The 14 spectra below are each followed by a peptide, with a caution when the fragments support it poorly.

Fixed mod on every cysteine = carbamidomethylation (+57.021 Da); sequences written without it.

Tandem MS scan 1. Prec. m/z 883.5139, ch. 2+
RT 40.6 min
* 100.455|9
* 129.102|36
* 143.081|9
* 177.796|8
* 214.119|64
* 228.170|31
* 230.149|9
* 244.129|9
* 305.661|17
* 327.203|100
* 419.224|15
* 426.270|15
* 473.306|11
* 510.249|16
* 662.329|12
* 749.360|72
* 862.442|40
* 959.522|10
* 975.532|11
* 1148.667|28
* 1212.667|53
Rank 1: (+43.01)-VAIVKPGVPM(+15.99)EIVLNK
Match probability: 40%
Competing matches: something unlisted, probability 60%
Fragment ions: y4 473.306, y8 959.522, y11 1212.667, b1 143.081, b2 214.119, b3 327.203, b4 426.270, y1-18 129.102, y2-17 244.129, y11-64 1148.667, internal VK 228.170

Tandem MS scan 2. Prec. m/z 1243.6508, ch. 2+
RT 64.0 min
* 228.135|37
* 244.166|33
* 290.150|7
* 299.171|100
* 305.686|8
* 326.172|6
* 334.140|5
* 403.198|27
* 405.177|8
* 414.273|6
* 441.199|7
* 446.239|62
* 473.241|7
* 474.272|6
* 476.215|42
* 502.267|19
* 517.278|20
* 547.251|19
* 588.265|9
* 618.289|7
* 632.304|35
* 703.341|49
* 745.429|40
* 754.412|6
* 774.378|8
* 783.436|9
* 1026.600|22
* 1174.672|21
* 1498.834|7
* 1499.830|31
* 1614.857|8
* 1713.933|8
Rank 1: (+43.01)-IAAFADAAVDPIDFPLAPAYAVPK
Match probability: 90%
Fragment ions: y2 244.166, y4 414.273, y7 745.429, y10 1026.600, y14 1498.834, b2 228.135, b3 299.171, b4 446.239, b5 517.278, b6 632.304, b7 703.341, b8 774.378, internal AAF 290.150, internal DPI 326.172, internal FAD 334.140, internal APAY 403.198, internal AFAD 405.177, internal DPID 441.199, internal PIDF 473.241, internal PAYAV 502.267

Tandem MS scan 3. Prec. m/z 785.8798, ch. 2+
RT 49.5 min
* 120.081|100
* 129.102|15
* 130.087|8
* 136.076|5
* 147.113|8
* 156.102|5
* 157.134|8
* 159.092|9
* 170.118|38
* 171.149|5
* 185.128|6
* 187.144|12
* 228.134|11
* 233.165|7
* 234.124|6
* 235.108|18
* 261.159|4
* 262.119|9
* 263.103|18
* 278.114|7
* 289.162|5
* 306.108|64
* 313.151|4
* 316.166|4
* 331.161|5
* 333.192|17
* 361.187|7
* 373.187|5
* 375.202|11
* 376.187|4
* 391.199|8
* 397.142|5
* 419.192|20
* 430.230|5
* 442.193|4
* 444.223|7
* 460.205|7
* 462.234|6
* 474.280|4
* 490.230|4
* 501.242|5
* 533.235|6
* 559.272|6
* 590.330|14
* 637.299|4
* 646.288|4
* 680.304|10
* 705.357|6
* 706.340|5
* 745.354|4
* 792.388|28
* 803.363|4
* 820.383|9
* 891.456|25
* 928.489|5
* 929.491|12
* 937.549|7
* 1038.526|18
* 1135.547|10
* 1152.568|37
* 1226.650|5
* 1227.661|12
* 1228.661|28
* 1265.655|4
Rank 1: (+43.01)-DFINFVSDKEWK
Match probability: 85%
Competing matches: something unlisted, probability 15%
Fragment ions: y1 147.113, y2 333.192, y3 462.234, y4 590.330, y5 705.357, y6 792.388, y7 891.456, y8 1038.526, y9 1152.568, y10 1265.655, b2 306.108, b3 419.192, b4 533.235, b5 680.304, y1-18 129.102, y1-17 130.087, y2-17 316.166, y3-18 444.223, y9-17 1135.547, a2 278.114, a3 391.199, internal IN 228.134, internal FI-28 233.165, internal NF-28 234.124, internal FI 261.159, internal NF 262.119, internal SDK-18 313.151, internal SDK 331.161, internal NFV 361.187, internal FIN 375.202, internal VSDK 430.230, internal SDKE 460.205, imm F 120.081, imm W 159.092

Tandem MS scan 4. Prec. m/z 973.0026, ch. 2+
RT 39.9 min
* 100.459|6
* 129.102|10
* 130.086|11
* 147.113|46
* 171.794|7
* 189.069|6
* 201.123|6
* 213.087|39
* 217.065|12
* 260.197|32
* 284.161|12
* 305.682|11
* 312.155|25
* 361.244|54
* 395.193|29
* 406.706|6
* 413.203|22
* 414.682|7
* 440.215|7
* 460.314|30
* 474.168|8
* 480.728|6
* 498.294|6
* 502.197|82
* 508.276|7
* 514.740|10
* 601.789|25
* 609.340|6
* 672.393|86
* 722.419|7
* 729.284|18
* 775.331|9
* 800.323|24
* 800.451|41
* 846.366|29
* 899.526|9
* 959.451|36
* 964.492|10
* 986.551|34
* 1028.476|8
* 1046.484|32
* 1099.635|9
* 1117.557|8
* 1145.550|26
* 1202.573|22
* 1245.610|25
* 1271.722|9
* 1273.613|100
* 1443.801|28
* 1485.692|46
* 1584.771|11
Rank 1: M(+15.99)S(-18.01)GIDATTALSVGAPDVTLK
Match probability: 65%
Competing matches: M(+15.99)SGID(-18.01)ATTALSVGAPDVTLK, probability 25%
Fragment ions (top candidate): y1 147.113, y2 260.197, y3 361.244, y4 460.314, y6 672.393, y8 800.451, y9 899.526, y10 986.551, y11 1099.635, y13 1271.722, y15 1443.801, b2 217.065, b5 502.197, b8 775.331, b9 846.366, b10 959.451, b11 1046.484, b12 1145.550, b13 1202.573, b14 1273.613, b16 1485.692, b17 1584.771, y1-18 129.102, y1-17 130.086, b11-18 1028.476, a2 189.069, a12 1117.557, a14 1245.610, p-17^2 964.492, internal LS 201.123, internal PD 213.087, internal PDV 312.155, internal PDVT 413.203

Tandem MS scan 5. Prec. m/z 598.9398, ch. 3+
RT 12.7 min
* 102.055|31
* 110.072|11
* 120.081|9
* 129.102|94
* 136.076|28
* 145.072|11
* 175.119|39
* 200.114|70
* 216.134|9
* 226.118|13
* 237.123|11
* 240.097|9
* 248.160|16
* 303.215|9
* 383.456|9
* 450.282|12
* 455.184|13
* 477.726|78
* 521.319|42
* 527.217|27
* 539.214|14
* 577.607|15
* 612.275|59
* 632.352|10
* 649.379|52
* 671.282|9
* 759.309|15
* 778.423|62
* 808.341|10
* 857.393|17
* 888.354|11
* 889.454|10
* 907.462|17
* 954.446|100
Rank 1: (+43.01)-RPAEDM(+15.99)EEEQAFKR
Match probability: 85%
Competing matches: something unlisted, probability 15%
Fragment ions: y1 175.119, y2 303.215, y3 450.282, y4 521.319, y5 649.379, y6 778.423, y7 907.462, b1 200.114, b5 612.275, b6 759.309, b7 888.354, y5-17 632.352, y7-18 889.454, p-64^3 577.607, imm E 102.055, imm F 120.081

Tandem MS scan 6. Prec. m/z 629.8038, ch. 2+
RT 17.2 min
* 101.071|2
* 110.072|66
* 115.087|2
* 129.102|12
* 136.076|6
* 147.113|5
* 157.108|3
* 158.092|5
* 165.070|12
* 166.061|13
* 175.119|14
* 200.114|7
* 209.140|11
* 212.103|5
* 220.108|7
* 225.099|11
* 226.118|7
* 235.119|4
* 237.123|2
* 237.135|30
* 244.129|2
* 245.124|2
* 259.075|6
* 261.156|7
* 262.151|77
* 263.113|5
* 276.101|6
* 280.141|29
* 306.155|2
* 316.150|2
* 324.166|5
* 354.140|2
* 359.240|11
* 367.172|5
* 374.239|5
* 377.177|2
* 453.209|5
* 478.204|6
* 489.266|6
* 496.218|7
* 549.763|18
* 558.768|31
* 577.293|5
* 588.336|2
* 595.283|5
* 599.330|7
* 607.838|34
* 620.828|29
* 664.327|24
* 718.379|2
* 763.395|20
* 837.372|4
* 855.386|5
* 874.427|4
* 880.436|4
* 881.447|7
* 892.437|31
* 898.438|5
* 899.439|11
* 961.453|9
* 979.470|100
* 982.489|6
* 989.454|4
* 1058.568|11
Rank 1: (+43.01)-VHSEVSSLDSR
Match probability: 90%
Fragment ions: y1 175.119, y2 262.151, y3 377.177, y5 577.293, y6 664.327, y7 763.395, y8 892.437, y9 979.470, y10^2 558.768, b2 280.141, b3 367.172, b4 496.218, b5 595.283, y1-18 157.108, y1-17 158.092, y2-17 245.124, y8-18 874.427, y9-18 961.453, y10-18^2 549.763, b4-18 478.204, a1 115.087, internal HS 225.099, internal SEV 316.150, internal HSE 354.140, internal HSEV 453.209, imm H 110.072

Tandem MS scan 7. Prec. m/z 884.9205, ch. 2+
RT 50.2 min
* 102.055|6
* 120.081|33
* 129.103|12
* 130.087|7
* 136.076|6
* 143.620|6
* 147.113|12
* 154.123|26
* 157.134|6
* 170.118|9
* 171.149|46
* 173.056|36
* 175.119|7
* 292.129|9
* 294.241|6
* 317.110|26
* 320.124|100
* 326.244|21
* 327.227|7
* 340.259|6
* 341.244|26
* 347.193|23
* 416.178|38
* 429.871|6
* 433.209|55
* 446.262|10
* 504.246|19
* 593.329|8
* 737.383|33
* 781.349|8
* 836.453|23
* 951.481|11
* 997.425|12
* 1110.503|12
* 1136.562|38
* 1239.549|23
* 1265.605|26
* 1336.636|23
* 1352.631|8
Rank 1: (+43.01)-EFLAEGQDVGSFVAEK
Match probability: 90%
Fragment ions: y1 147.113, y3 347.193, y4 446.262, y5 593.329, y7 737.383, y8 836.453, y9 951.481, y11 1136.562, y12 1265.605, y13 1336.636, b1 173.056, b2 320.124, b3 433.209, b4 504.246, y1-18 129.103, y1-17 130.087, a2 292.129, imm E 102.055, imm F 120.081

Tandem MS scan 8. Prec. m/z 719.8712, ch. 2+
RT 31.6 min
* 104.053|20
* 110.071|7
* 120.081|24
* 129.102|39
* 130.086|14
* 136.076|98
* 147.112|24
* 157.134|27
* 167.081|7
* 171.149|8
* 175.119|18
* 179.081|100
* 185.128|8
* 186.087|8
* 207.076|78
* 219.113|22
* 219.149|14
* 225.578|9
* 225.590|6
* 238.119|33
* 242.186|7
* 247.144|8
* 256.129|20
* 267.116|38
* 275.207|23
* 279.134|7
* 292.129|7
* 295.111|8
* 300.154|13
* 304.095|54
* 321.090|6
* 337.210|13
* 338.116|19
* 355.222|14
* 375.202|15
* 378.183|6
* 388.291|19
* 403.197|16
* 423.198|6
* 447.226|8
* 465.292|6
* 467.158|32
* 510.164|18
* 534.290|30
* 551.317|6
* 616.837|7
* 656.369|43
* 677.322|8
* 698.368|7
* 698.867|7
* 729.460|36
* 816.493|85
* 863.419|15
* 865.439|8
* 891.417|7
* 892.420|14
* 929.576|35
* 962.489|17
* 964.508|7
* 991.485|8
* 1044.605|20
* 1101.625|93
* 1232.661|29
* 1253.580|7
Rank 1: (+43.01)-YMGDLSGGQVLKK
Match probability: 85%
Competing matches: something unlisted, probability 15%
Fragment ions: y1 147.112, y2 275.207, y3 388.291, y7 729.460, y8 816.493, y9 929.576, y9^2 465.292, y10 1044.605, y11 1101.625, y11^2 551.317, y12 1232.661, y12^2 616.837, b1 207.076, b2 338.116, b4 510.164, y1-18 129.102, y1-17 130.086, a1 179.081, internal GQ 186.087, internal LK 242.186, internal MGD 304.095, imm M 104.053, imm Y 136.076

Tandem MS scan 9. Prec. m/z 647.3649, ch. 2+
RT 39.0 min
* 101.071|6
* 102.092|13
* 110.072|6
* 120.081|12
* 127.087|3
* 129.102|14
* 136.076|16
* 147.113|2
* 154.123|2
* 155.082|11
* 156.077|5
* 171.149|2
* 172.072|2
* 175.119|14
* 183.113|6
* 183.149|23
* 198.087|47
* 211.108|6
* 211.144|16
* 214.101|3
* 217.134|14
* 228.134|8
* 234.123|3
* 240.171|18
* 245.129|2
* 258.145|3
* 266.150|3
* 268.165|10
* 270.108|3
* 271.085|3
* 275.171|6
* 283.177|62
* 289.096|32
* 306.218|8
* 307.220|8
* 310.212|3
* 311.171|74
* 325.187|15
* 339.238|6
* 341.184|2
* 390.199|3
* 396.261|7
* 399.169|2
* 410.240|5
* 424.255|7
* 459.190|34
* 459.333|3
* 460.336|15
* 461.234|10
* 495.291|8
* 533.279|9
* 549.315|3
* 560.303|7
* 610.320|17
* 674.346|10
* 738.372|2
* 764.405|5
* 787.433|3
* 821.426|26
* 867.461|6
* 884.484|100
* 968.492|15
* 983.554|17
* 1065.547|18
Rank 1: (+43.01)-GPIVPLNVADQK
Match probability: 85%
Competing matches: something unlisted, probability 15%
Fragment ions: y1 147.113, y2 275.171, y3 390.199, y4 461.234, y5 560.303, y6 674.346, y7 787.433, y8 884.484, y9 983.554, b2 198.087, b3 311.171, b4 410.240, y1-18 129.102, y2-17 258.145, y8-17 867.461, a3 283.177, internal PI-28 183.149, internal PI 211.144, internal LN 228.134, internal PIV 310.212, internal PLN 325.187, internal VPLN 424.255, internal PLNVA 495.291, internal PLNVAD 610.320, imm Q 101.071

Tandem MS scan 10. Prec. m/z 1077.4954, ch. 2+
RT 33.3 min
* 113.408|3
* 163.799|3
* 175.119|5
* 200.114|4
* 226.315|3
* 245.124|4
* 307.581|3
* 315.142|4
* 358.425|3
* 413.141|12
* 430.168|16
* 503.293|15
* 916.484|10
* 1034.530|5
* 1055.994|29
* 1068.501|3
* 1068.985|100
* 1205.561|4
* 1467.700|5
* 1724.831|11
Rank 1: (+43.01)-RDDSGIYVCEGINEAGISR
Match probability: 40%
Competing matches: something unlisted, probability 60%
Fragment ions: y1 175.119, y5 503.293, y9 916.484, y11 1205.561, y13 1467.700, y16 1724.831, b1 200.114, b2 315.142, b3 430.168, y2-17 245.124, b3-17 413.141, p-18^2 1068.501, p-17^2 1068.985

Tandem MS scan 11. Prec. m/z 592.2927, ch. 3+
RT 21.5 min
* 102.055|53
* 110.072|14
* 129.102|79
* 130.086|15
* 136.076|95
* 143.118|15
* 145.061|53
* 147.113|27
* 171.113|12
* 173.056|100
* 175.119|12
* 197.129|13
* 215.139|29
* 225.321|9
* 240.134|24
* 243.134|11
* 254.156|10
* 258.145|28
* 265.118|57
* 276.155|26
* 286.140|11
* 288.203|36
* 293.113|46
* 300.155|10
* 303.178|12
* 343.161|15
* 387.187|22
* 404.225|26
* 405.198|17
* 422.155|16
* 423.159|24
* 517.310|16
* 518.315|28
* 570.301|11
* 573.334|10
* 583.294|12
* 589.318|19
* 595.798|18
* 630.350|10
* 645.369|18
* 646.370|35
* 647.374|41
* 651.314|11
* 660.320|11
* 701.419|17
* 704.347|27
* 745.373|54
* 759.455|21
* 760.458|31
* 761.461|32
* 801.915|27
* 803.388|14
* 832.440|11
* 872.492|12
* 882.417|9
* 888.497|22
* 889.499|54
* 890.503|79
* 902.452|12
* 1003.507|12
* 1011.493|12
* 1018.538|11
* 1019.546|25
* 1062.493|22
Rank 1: (+43.01)-ELGLEKDDKDAIEEK
Match probability: 90%
Fragment ions: y1 147.113, y2 276.155, y3 405.198, y5 589.318, y6 704.347, y7 832.440, y9 1062.493, y10^2 595.798, y11^2 660.320, y13^2 745.373, y14^2 801.915, b1 173.056, b2 286.140, b3 343.161, y1-18 129.102, y1-17 130.086, y3-18 387.187, y11-18^2 651.314, a1 145.061, a2 258.145, internal GLE 300.155, imm E 102.055

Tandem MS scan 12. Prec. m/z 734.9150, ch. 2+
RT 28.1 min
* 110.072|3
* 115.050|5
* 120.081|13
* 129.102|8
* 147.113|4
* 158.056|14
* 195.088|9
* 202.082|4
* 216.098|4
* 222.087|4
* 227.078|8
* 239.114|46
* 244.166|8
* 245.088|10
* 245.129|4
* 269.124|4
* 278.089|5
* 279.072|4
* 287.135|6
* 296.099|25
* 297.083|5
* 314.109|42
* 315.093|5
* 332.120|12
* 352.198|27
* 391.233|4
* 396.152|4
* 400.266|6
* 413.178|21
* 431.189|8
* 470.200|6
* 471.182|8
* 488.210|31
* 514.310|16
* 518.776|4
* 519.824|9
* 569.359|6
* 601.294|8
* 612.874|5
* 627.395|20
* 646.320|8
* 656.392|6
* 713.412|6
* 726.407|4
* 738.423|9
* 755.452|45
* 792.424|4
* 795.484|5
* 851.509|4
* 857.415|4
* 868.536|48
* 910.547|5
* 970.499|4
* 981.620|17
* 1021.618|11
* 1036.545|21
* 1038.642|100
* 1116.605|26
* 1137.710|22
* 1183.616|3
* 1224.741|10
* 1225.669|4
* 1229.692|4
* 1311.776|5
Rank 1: (+43.01)-NSSVGLIQLNRPK
Match probability: 85%
Competing matches: something unlisted, probability 15%
Fragment ions: y1 147.113, y2 244.166, y3 400.266, y4 514.310, y5 627.395, y6 755.452, y7 868.536, y8 981.620, y9 1038.642, y9^2 519.824, y10 1137.710, y10^2 569.359, y11 1224.741, y11^2 612.874, y12 1311.776, y12^2 656.392, b1 158.056, b2 245.088, b3 332.120, b4 431.189, b5 488.210, b6 601.294, b11 1225.669, y1-18 129.102, y6-17 738.423, y7-17 851.509, y9-17 1021.618, b2-18 227.078, b3-18 314.109, b3-17 315.093, b4-18 413.178, b5-18 470.200, b5-17 471.182, p-17^2 726.407

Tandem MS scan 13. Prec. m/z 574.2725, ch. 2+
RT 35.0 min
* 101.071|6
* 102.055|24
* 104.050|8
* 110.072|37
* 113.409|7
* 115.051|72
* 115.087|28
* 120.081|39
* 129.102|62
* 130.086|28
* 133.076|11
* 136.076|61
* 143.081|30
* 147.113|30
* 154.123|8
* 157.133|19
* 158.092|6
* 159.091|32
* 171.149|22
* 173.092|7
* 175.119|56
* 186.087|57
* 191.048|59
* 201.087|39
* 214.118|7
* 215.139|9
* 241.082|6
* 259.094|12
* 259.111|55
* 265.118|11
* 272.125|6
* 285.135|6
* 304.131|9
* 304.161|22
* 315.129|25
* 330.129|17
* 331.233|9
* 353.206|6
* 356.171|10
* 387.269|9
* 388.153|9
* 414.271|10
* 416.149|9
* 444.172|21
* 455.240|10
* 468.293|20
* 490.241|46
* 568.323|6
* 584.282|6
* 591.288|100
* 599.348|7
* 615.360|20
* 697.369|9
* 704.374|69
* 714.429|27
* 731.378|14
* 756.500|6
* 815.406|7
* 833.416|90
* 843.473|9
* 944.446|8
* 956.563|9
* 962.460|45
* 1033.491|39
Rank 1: (+43.01)-AAEELTWER
Match probability: 90%
Fragment ions: y1 175.119, y2 304.161, y3 490.241, y4 591.288, y5 704.374, y6 833.416, y7 962.460, y8 1033.491, b1 115.051, b2 186.087, b3 315.129, b4 444.172, y6-18 815.406, y7-18 944.446, a2 158.092, internal AE-28 173.092, internal AE 201.087, internal LT 215.139, internal EE-18 241.082, internal EE 259.094, internal AEE 330.129, imm E 102.055, imm W 159.091

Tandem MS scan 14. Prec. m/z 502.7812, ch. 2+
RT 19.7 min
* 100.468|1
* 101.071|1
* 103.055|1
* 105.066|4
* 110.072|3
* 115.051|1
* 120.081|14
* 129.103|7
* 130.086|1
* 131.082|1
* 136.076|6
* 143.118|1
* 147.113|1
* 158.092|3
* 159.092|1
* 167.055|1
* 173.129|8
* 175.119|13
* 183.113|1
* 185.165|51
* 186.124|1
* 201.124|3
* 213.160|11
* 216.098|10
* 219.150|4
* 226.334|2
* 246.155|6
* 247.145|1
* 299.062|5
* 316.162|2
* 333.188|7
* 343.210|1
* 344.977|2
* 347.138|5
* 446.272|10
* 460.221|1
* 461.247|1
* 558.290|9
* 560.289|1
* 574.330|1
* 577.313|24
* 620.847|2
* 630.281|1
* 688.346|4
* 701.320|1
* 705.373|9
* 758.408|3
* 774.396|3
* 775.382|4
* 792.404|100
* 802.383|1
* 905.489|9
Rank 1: VISQMLSAR
Match probability: 99%
Fragment ions: y1 175.119, y2 246.155, y3 333.188, y4 446.272, y5 577.313, y6 705.373, y7 792.404, y8 905.489, b2 213.160, y1-17 158.092, y3-17 316.162, y5-17 560.289, y6-17 688.346, y7-18 774.396, y7-17 775.382, a2 185.165, internal IS-28 173.129, internal IS-18 183.113, internal IS 201.124, internal SQ 216.098, internal SQM 347.138, internal ISQM 460.221, imm Q 101.071

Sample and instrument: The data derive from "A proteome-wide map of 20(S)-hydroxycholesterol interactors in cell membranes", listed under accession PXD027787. Sample species: Mus musculus. Conditions of this sample: strain: NIH3T3; material: cell lysate; extract: biotinylated 20(S)-hydroxycholesterol probe pulldown. Proteolysis was carried out with trypsin. Note that fragmentation was by HCD.